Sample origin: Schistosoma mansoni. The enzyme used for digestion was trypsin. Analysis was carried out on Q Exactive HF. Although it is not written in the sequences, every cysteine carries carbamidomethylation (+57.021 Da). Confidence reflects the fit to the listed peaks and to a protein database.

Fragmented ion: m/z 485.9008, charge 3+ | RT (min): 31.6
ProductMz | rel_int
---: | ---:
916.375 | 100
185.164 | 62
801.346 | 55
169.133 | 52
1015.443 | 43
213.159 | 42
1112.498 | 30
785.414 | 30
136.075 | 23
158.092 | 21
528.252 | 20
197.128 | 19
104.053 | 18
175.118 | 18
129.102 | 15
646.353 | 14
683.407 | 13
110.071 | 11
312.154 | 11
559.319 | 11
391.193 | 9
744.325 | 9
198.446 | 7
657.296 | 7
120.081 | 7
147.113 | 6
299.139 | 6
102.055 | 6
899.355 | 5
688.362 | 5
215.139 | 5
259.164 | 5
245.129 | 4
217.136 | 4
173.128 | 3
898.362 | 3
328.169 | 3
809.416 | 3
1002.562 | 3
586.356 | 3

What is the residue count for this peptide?
Number of residues: 13.

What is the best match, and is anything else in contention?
{"VLMPVDGSEHSER": "99%"}

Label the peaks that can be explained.
916.375: y8, 185.164: a2, 801.346: y7, 169.133: int. PV-CO, 1015.443: y9, 213.159: b2, 1112.498: y10, 158.092: y1-NH3, 528.252: y4, 197.128: int. PV, 104.053: Imm-M, 175.118: y1, 110.071: Imm-H, 312.154: int. PVD, 391.193: y3, 744.325: y6, 657.296: y5, 102.055: Imm-E, 899.355: y8-NH3, 898.362: y8-H2O, 328.169: int. MPV

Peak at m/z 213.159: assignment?
Peak m/z 213.159 -> b2: the first 2 residues (VL), charge 1+.

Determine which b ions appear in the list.
b2.

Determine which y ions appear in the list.
y1, y3, y4, y5, y6, y7, y8, y9 and y10.

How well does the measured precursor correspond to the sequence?
The computed m/z is 485.9014; the error is therefore -1.2 ppm.